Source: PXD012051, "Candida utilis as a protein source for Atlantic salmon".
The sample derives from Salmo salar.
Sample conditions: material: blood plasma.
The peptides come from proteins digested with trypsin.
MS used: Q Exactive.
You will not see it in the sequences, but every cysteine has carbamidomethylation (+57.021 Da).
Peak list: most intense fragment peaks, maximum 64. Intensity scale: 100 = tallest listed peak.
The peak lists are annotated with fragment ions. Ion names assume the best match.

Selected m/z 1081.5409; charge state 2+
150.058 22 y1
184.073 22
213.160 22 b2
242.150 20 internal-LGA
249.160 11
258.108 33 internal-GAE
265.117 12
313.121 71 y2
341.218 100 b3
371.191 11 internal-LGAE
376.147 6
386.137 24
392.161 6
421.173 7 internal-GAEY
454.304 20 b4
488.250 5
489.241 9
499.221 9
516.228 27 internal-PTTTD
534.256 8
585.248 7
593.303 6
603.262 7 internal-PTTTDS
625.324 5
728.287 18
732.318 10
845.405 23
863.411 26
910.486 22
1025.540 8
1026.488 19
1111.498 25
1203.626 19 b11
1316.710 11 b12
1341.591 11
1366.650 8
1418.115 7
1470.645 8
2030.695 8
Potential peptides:
  LVQLPTTTDSFLYLGAEYM [90%]
Chemical formula: C100H152N20O31S